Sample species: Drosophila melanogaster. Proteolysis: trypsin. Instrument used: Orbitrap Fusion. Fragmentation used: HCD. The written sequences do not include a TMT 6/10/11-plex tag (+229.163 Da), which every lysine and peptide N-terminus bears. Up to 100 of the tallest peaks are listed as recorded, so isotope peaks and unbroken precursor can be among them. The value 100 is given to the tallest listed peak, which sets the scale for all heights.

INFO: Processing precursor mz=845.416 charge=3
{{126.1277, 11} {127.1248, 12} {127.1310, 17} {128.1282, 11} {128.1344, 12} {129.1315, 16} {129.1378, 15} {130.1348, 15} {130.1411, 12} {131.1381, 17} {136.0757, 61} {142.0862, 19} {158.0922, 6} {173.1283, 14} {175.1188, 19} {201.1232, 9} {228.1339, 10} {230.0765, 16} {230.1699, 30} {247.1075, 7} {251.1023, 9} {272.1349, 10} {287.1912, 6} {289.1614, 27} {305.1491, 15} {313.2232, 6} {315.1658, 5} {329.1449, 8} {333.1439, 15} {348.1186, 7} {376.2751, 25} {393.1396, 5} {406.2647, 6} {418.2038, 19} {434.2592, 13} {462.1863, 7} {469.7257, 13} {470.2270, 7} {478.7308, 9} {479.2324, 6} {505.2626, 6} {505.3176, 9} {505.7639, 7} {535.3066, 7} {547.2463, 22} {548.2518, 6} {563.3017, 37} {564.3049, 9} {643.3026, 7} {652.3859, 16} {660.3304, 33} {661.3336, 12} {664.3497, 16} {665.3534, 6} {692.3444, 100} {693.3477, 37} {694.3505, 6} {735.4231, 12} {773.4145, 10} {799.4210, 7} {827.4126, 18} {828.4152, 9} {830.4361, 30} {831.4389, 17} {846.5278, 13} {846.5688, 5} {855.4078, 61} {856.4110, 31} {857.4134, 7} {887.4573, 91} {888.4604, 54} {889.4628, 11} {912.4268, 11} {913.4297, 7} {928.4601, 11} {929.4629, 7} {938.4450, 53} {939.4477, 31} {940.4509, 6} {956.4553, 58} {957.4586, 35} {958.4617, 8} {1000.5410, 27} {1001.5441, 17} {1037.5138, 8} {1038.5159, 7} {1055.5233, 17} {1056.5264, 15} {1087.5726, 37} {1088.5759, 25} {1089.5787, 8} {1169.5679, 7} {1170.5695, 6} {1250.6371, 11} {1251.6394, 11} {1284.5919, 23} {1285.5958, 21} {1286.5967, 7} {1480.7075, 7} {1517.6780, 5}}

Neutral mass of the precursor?
2533.226 Da, i.e. (m/z − 1.00728) × 3.

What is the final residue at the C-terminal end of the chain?
Arginine, R.

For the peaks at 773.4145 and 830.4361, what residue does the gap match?
The peaks are 57.0216 apart, matching glycine (G) with residue mass 57.0215.

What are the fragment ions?
126.1277 = reporter ion; 127.1248 = reporter ion; 127.1310 = reporter ion; 128.1282 = reporter ion; 128.1344 = reporter ion; 129.1315 = reporter ion; 129.1378 = reporter ion; 130.1348 = reporter ion; 130.1411 = reporter ion; 131.1381 = reporter ion; 136.0757 = imm. Y; 158.0922 = y1-17; 173.1283 = internal TV-28; 175.1188 = y1; 201.1232 = internal TV; 228.1339 = internal LGG; 230.0765 = internal ND; 230.1699 = whole tag; 251.1023 = internal YS; 272.1349 = y2-17; 287.1912 = b1; 289.1614 = y2; 315.1658 = internal TVN; 329.1449 = internal VND; 393.1396 = internal NDY; 406.2647 = a2; 418.2038 = y3; 434.2592 = b2; 535.3066 = a3; 547.2463 = y4; 548.2518 = y4 iso1; 563.3017 = b3; 564.3049 = b3 iso1; 643.3026 = y5-17; 660.3304 = y5; 661.3336 = y5 iso1; 664.3497 = a4; 665.3534 = a4 iso1; 692.3444 = b4; 693.3477 = b4 iso1; 694.3505 = b4 iso2; 773.4145 = y6; 827.4126 = a5; 828.4152 = a5 iso1; 830.4361 = y7; 831.4389 = y7 iso1; 855.4078 = b5; 856.4110 = b5 iso1; 857.4134 = b5 iso2; 887.4573 = y8; 888.4604 = y8 iso1; 889.4628 = y8 iso2; 928.4601 = a6; 929.4629 = a6 iso1; 938.4450 = b6-18; 939.4477 = b6-18 iso1; 940.4509 = b6-18 iso2; 956.4553 = b6; 957.4586 = b6 iso1; 958.4617 = b6 iso2; 1000.5410 = y9; 1001.5441 = y9 iso1; 1037.5138 = b7-18; 1038.5159 = b7-18 iso1; 1055.5233 = b7; 1056.5264 = b7 iso1; 1087.5726 = y10; 1088.5759 = y10 iso1; 1089.5787 = y10 iso2; 1169.5679 = b8; 1170.5695 = b8 iso1; 1250.6371 = y11; 1251.6394 = y11 iso1; 1284.5919 = b9; 1285.5958 = b9 iso1; 1286.5967 = b9 iso2

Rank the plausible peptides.
  GFEEYTVNDYSLGGIIEENR	confident, 99%

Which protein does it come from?
Vacuolar protein sorting-associated protein 41 homolog (lt, Q7PL76), residues 329 to 348; it is shared, with other genes numbering 1.

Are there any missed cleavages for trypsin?
No missed cleavages.

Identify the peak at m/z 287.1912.
Ion: b1. m/z: 287.1912. Corresponds to the first residue (G), charge 1+.

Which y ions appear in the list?
y1, y2, y3, y4, y5, y6, y7, y8, y9, y10 and y11.